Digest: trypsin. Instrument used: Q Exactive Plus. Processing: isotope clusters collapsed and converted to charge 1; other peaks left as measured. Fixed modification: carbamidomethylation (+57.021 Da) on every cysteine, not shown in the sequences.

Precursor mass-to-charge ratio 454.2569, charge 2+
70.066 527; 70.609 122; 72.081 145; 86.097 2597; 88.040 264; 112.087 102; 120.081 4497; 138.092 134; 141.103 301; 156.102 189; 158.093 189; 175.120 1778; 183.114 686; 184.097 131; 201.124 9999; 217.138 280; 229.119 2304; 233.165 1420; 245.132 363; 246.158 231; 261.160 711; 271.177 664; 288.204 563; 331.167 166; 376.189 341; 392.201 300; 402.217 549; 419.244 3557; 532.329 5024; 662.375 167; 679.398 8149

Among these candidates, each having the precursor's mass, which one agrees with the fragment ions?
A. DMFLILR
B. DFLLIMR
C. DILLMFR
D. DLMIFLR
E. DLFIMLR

Candidate E, DLFIMLR. Matching the b and y ions to the spectrum gives 2 for A, 4 for B, 3 for C, 4 for D and 7 for E.

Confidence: 99%
Annotation:
m/z 86.097: imm. L/I
m/z 88.040: a1
m/z 112.087: imm. R-17
m/z 120.081: imm. F
m/z 158.093: y1-17
m/z 175.120: y1
m/z 201.124: a2
m/z 217.138: IM-28 internal
m/z 229.119: b2
m/z 233.165: LF-28 internal
m/z 245.132: IM internal
m/z 261.160: LF internal
m/z 271.177: y2-17
m/z 288.204: y2
m/z 376.189: b3
m/z 392.201: FIM internal
m/z 402.217: y3-17
m/z 419.244: y3
m/z 532.329: y4
m/z 662.375: y5-17
m/z 679.398: y5